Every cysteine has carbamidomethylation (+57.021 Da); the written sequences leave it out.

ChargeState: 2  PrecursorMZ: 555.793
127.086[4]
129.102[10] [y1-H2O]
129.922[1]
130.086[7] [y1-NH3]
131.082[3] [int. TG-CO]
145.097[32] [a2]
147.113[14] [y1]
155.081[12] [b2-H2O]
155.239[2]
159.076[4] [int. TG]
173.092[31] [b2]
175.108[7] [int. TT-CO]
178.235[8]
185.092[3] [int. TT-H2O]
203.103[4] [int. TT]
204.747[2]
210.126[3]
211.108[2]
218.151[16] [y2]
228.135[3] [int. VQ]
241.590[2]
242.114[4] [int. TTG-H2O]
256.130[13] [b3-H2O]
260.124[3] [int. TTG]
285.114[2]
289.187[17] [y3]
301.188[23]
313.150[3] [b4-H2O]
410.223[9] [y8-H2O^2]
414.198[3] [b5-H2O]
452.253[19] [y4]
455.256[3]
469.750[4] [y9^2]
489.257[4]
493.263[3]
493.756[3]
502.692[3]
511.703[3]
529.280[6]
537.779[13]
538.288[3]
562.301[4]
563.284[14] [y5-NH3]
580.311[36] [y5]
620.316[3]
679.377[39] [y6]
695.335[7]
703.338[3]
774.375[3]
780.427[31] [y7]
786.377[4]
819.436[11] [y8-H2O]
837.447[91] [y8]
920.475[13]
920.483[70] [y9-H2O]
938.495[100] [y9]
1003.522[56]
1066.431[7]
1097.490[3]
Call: ATTGTVQYAAK
Match confidence: 99%
Alternative assignments: none
Modified residues: none
Formula: C48H79N13O17
Intensity explained: 76%
Backbone bonds with an ion: 9 of 10
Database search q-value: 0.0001
Species: Trichoplusia ni
Stretches of unproven order: A1-T2

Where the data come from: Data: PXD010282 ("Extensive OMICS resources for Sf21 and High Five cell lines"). The study covers Spodoptera frugiperda and Trichoplusia ni. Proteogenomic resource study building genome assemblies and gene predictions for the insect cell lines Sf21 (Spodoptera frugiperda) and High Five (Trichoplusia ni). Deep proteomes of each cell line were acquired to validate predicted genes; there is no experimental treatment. The sample: strain: High Five; material: cells; extract: tryptic peptides, high pH reversed-phase prefractionated; method: MaxQuant Andromeda peak list, HCD FTMS. The protease used was trypsin. These are deconvoluted peaks, so an ion of higher charge, the precursor included, can appear at its 1+ m/z.